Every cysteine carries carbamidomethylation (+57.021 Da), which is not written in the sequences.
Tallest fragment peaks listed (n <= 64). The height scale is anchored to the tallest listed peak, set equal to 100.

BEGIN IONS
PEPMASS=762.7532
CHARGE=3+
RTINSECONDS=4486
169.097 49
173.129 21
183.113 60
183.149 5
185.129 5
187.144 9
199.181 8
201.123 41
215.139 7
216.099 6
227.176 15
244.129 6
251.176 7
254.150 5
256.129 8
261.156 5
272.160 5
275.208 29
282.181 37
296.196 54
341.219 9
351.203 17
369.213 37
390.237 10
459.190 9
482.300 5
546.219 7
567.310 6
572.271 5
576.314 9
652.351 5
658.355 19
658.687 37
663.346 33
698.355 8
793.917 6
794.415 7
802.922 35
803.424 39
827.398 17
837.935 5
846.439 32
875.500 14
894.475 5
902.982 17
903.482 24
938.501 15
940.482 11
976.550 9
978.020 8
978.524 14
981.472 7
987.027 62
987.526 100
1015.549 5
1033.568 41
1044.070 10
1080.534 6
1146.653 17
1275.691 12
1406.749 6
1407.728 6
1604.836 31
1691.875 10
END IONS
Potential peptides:
1) VTLPALSPTMELGTIVSWDKK, 99%
PTMs: none
Formula: C104H172N24O31S
Theoretical neutral mass: 2285.2341 Da
Mass error: +1.6 ppm
Matched intensity: 86%
Cleavages seen: 16 of 20
Organism: Psylliodes chrysocephalus
Observed mass: 2285.238 Da
Interpreted peaks:
mz,ion
169.097,internal-PA
173.129,a2
183.113,b2-H2O
185.129,internal-AL
187.144,internal-TL-CO
201.123,b2
215.139,internal-TL
244.129,internal-DK
254.150,internal-ALS-H2O
272.160,internal-ALS
275.208,y2
282.181,internal-LPA
296.196,b3-H2O
369.213,internal-PALS
390.237,y3
459.190,internal-PTME
482.300,b5
576.314,y4
658.355,y18^3
658.687,y18^3 iso1
663.346,y5
793.917,y14-H2O^2
794.415,y14-NH3^2
802.922,y14^2
803.424,y14^2 iso1
837.935,y15-NH3^2
846.439,y15^2
875.500,y7
894.475,y16-NH3^2
902.982,y16^2
903.482,y16^2 iso1
938.501,y17^2
976.550,y8
978.020,y18-H2O^2
978.524,y18-NH3^2
987.027,y18^2
987.526,y18^2 iso1
1015.549,y9-H2O
1033.568,y9
1146.653,y10
1275.691,y11
1406.749,y12
1604.836,y14
1691.875,y15

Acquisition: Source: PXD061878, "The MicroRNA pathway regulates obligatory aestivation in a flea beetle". Species sampled: Psylliodes chrysocephalus. Sample conditions: material: whole body, adult females (pool of 4). The peptides come from proteins digested with trypsin. Acquired on Q Exactive with HCD.